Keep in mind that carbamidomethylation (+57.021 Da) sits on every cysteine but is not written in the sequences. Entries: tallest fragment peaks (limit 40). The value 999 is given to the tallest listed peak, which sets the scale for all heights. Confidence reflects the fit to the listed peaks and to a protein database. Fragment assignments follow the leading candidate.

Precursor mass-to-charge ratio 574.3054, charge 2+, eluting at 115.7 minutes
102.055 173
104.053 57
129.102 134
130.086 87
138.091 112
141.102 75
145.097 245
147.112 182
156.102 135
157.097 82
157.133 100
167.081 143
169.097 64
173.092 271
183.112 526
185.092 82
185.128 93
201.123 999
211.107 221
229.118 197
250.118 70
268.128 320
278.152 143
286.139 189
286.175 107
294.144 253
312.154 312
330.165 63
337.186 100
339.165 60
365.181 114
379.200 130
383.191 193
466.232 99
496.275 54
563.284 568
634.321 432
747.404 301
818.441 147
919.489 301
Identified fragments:
a_2 201.12
y_5 563.28
y_6 634.32
internal PST-H2O 268.13
b_3-H2O 312.15
y_9 919.49
y_7 747.40
internal TA 173.09
internal TA-CO 145.10
b_2-H2O 211.11
b_2 229.12
b_4-H2O 383.19
internal PST 286.14
y_1 147.11
a_1 102.06
y_8 818.44
y_2 278.15
internal PS-H2O 167.08
y_1-H2O 129.10
y_3 379.20
internal TAL 286.18
internal AL-CO 157.13
y_4 466.23
internal AL 185.13
y_1-NH3 130.09
internal PS-CO 157.10
internal PS 185.09
internal AP-CO 141.10
internal AP 169.10
b_3 330.17
immonium M 104.05
b_5-H2O 496.28
Ranking:
- EVTALAPSTMK - firm, 99%
Modifications: none
Formula: C49H86N12O17S
Calculated mass: 1146.5955 Da
Precursor error: +0.7 ppm
Intensity explained: 83%
Backbone bonds with an ion: 9 of 10
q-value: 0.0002
Source protein: Actin 1, putative (Bm9237, A0A1P6C3D2)
Residues: 317-327
Neutral mass: 1146.596 Da

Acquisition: Sample organism: Brugia malayi. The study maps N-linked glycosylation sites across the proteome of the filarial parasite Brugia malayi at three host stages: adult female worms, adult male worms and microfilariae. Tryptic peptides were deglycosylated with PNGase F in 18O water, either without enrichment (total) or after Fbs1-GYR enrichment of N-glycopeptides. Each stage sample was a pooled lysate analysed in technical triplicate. Recorded for this sample: material: whole worms; time: adult male; treatment: PNGase F deglycosylation in 18O water; extract: total tryptic peptides (no enrichment). Protein digestion was performed with trypsin. Instrument: Q Exactive.